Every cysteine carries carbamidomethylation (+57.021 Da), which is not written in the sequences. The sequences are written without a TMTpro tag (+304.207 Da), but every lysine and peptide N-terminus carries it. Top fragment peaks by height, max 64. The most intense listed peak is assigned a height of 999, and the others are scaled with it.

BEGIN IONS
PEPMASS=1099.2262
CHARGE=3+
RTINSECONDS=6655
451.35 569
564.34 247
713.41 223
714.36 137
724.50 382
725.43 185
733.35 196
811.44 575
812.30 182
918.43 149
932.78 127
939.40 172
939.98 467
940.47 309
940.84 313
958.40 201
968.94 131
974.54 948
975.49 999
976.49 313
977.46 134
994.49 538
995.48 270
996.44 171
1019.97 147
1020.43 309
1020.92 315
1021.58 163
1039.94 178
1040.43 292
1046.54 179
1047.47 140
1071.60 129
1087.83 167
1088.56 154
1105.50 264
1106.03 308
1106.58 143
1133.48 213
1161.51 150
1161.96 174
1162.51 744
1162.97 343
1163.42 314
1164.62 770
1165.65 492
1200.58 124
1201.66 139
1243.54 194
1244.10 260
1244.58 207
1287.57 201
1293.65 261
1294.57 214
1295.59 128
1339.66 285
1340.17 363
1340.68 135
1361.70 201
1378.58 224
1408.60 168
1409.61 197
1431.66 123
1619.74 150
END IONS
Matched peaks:
y1	451.35
y2	564.34
y3	724.50
y3 iso1	725.43
y4	811.44
y4 iso1	812.30
b13++	939.40
y5	974.54
b16++	1105.50
b17++	1161.51
b7	1164.62
b7 iso1	1165.65
y7	1200.58
b8	1293.65
b8 iso1	1294.57
b9	1408.60
Sequence: NLQDNFQEDPIQMSMIIYSCLK (prob. 90%)
PTMs: only the fixed ones; Precursor error: -0.5 ppm; Backbone bonds with an ion: 11 of 21; Source protein: Signal transducer and activator of transcription 1-alpha/beta (STAT1, P42224); Position in protein: 89-110; Taxon: Homo sapiens; Observed mass: 3294.657 Da; Order not shown by the fragments: N1-Q7, P10-M13, S14-M15

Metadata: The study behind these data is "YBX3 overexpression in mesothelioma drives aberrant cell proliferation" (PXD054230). The biological material was derived from Homo sapiens. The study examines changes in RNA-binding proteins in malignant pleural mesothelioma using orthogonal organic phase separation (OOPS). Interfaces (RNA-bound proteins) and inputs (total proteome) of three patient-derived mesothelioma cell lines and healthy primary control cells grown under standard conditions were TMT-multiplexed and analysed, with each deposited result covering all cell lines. Sample details: material: cultured cells; mixed conditions: mesothelioma patient-derived cell lines 7T, 8T, 13T and healthy primary control cells. Digestion enzyme: trypsin. Instrument used: Orbitrap Fusion Lumos. Fragmentation used: CID. Fragment tolerance: 0.5 m/z.